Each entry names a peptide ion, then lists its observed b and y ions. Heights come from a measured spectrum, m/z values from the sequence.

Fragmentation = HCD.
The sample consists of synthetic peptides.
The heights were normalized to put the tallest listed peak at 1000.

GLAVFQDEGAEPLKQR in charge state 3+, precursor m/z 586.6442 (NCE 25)
| 171.11 | 211 | "b2"
| 175.12 | 6 | "y1"
| 242.15 | 315 | "b3"
| 303.18 | 7 | "y2"
| 321.21 | 15 | "y5++"
| 341.22 | 87 | "b4"
| 385.73 | 4 | "y6++"
| 421.25 | 1 | "y7++"
| 431.27 | 4 | "y3"
| 449.76 | 11 | "y8++"
| 488.29 | 17 | "b5"
| 514.28 | 29 | "y9++"
| 571.79 | 98 | "y10++"
| 616.35 | 4 | "b6"
| 635.82 | 212 | "y11++"
| 641.41 | 33 | "y5"
| 709.36 | 1000 | "y12++"
| 758.89 | 345 | "y13++"
| 770.45 | 9 | "y6"
| 794.41 | 452 | "y14++"
| 841.49 | 3 | "y7"
| 898.51 | 14 | "y8"
| 1027.55 | 6 | "y9"
| 1142.58 | 12 | "y10"
| 1270.64 | 2 | "y11"

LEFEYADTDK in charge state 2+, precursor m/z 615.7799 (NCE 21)
| 147.11 | 78 | "y1"
| 243.13 | 1000 | "b2"
| 363.19 | 37 | "y3"
| 390.20 | 114 | "b3"
| 478.21 | 50 | "y4"
| 494.72 | 283 | "y8++"
| 519.24 | 83 | "b4"
| 549.25 | 162 | "y5"
| 712.31 | 254 | "y6"
| 841.36 | 212 | "y7"
| 988.43 | 897 | "y8"
| 1117.47 | 89 | "y9"

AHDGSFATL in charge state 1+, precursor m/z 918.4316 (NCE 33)
| 209.10 | 1000 | "b2"
| 324.13 | 553 | "b3"
| 381.15 | 165 | "b4"
| 468.18 | 338 | "b5"
| 615.25 | 448 | "b6"
| 686.29 | 464 | "b7"
| 787.34 | 110 | "b8"
| 847.39 | 109 | "y8"

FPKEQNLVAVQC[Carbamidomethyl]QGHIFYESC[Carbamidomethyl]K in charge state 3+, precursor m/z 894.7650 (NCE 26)
| 245.13 | 455 | "b2"
| 307.14 | 342 | "y2"
| 373.22 | 437 | "b3"
| 394.18 | 726 | "y3"
| 514.28 | 308 | "b9++"
| 523.22 | 408 | "y4"
| 686.28 | 385 | "y5"
| 833.35 | 1000 | "y6"
| 863.89 | 736 | "y14++"
| 868.93 | 509 | "b15++"
| 913.42 | 594 | "y15++"
| 925.47 | 370 | "b16++"
| 946.43 | 329 | "y7"
| 1140.51 | 547 | "y9"
| 1155.54 | 490 | "y19++"
| 1219.58 | 573 | "y20++"
| 1268.57 | 317 | "y10"
| 1268.59 | 317 | "b21++"
| 1428.60 | 588 | "y11"

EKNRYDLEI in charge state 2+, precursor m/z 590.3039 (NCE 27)
| 132.10 | 314 | "y1"
| 261.14 | 164 | "y2"
| 372.19 | 57 | "b3"
| 374.23 | 68 | "y3"
| 403.69 | 156 | "b6++"
| 460.24 | 198 | "b7++"
| 524.76 | 1000 | "b8++"
| 525.78 | 133 | "y8++"
| 528.29 | 55 | "b4"
| 691.35 | 70 | "b5"
| 806.38 | 462 | "b6"
| 808.42 | 43 | "y6"
| 919.46 | 592 | "b7"
| 922.46 | 404 | "y7"
| 1048.51 | 562 | "b8"

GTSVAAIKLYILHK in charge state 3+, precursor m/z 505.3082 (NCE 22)
| 147.11 | 19 | "y1"
| 159.08 | 162 | "b2"
| 246.11 | 10 | "b3"
| 255.67 | 2 | "y4++"
| 284.17 | 13 | "y2"
| 337.21 | 6 | "y5++"
| 345.18 | 14 | "b4"
| 364.72 | 3 | "b8++"
| 393.75 | 9 | "y6++"
| 397.26 | 13 | "y3"
| 416.21 | 8 | "b5"
| 421.26 | 3 | "b9++"
| 457.79 | 13 | "y7++"
| 502.79 | 2 | "b10++"
| 510.34 | 20 | "y4"
| 514.34 | 24 | "y8++"
| 549.86 | 95 | "y9++"
| 585.37 | 395 | "y10++"
| 600.34 | 6 | "b7"
| 634.91 | 168 | "y11++"
| 673.40 | 28 | "y5"
| 678.42 | 1000 | "y12++"
| 684.41 | 8 | "b13++"
| 728.43 | 4 | "b8"
| 728.95 | 2 | "y13++"
| 786.49 | 24 | "y6"
| 841.51 | 5 | "b9"
| 914.58 | 10 | "y7"
| 1004.58 | 2 | "b10"
| 1027.67 | 3 | "y8"
| 1169.74 | 2 | "y10"

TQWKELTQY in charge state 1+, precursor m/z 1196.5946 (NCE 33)
| 230.11 | 989 | "b2"
| 310.14 | 45 | "y2"
| 411.19 | 41 | "y3"
| 416.19 | 416 | "b3"
| 524.27 | 18 | "y4"
| 544.29 | 150 | "b4"
| 653.31 | 22 | "y5"
| 673.33 | 1000 | "b5"
| 781.41 | 287 | "y6"
| 786.41 | 638 | "b6"
| 887.46 | 180 | "b7"
| 967.49 | 170 | "y7"
| 1015.52 | 113 | "b8"

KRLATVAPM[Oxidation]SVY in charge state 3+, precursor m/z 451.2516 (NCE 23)
| 182.08 | 1000 | "y1"
| 281.15 | 51 | "y2"
| 370.74 | 48 | "b7++"
| 419.27 | 73 | "b8++"
| 469.32 | 10 | "b4"
| 492.79 | 504 | "b9++"
| 536.30 | 965 | "b10++"
| 585.84 | 885 | "b11++"
| 669.44 | 42 | "b6"
| 740.48 | 201 | "b7"
| 837.53 | 13 | "b8"

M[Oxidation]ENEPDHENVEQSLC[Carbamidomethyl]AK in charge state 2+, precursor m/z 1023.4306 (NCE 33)
| 147.11 | 143 | "y1"
| 218.15 | 407 | "y2"
| 277.09 | 297 | "b2"
| 378.18 | 1000 | "y3"
| 391.13 | 303 | "b3"
| 491.26 | 223 | "y4"
| 520.17 | 468 | "b4"
| 578.30 | 401 | "y5"
| 657.81 | 178 | "y11++"
| 706.36 | 303 | "y6"
| 734.79 | 191 | "b12++"
| 763.85 | 721 | "y13++"
| 778.30 | 217 | "b13++"
| 828.37 | 167 | "y14++"
| 835.40 | 330 | "y7"
| 885.39 | 187 | "y15++"
| 998.35 | 123 | "b8"
| 1112.39 | 86 | "b9"
| 1177.55 | 261 | "y10"
| 1211.46 | 207 | "b10"
| 1314.61 | 190 | "y11"
| 1340.51 | 257 | "b11"
| 1468.56 | 120 | "b12"
| 1526.69 | 592 | "y13"

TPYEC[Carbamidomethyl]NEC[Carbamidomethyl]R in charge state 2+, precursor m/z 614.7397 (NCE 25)
| 175.12 | 34 | "y1"
| 199.11 | 168 | "b2"
| 335.15 | 128 | "y2"
| 362.17 | 101 | "b3"
| 369.64 | 19 | "y5++"
| 434.16 | 10 | "y6++"
| 464.19 | 33 | "y3"
| 491.21 | 106 | "b4"
| 515.69 | 364 | "y7++"
| 564.22 | 1000 | "y8++"
| 578.24 | 90 | "y4"
| 651.24 | 23 | "b5"
| 738.27 | 301 | "y5"
| 765.29 | 9 | "b6"
| 867.31 | 284 | "y6"
| 894.33 | 43 | "b7"
| 1030.37 | 301 | "y7"
| 1054.36 | 9 | "b8"
| 1127.42 | 28 | "y8"

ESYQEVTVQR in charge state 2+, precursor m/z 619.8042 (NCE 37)
| 175.12 | 321 | "y1"
| 217.08 | 105 | "b2"
| 303.18 | 213 | "y2"
| 402.25 | 208 | "y3"
| 503.29 | 863 | "y4"
| 508.20 | 22 | "b4"
| 602.36 | 797 | "y5"
| 637.25 | 22 | "b5"
| 731.40 | 1000 | "y6"
| 859.46 | 509 | "y7"
| 1022.53 | 179 | "y8"
| 1109.56 | 27 | "y9"

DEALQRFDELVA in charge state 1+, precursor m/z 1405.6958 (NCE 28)
| 316.11 | 73 | "b3"
| 713.36 | 116 | "b6"
| 860.43 | 120 | "b7"
| 975.45 | 995 | "b8"
| 1104.50 | 287 | "b9"
| 1161.63 | 387 | "y10"
| 1217.58 | 90 | "b10"
| 1290.67 | 1000 | "y11"
| 1316.65 | 270 | "b11"